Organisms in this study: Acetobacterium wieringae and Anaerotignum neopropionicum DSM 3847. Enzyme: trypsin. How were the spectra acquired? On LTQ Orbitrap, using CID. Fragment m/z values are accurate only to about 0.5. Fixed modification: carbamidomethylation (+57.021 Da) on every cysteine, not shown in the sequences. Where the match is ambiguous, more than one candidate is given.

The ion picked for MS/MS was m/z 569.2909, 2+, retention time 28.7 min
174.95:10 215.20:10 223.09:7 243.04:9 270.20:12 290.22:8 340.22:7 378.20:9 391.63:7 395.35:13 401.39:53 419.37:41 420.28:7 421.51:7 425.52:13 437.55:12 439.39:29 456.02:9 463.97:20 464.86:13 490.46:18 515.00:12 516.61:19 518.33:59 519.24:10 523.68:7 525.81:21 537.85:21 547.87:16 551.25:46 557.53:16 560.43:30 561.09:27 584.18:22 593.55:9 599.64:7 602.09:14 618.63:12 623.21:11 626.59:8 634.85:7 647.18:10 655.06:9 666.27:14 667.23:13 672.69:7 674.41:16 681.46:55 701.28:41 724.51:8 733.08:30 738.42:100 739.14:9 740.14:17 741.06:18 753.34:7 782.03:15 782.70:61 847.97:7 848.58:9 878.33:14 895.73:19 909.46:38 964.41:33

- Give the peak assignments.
  290.22 (y2 +DR) | 419.37 (y3 +E) | 518.33 (y4 +V) | 681.46 (y5 +Y) | 782.70 (y6 +T) | 895.73 (y7 +I) | 848.58 (b7) | 215.20 (a2) | 439.39 (b4-H2O or y7-H2O 2+) | 560.43 (precursor-H2O 2+) | 420.28 (y3 M+1) | 519.24 (y4 M+1)

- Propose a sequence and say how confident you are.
  ELITYVEDR
Probability: 99%

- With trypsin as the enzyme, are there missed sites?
  None present.

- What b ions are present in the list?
  b7.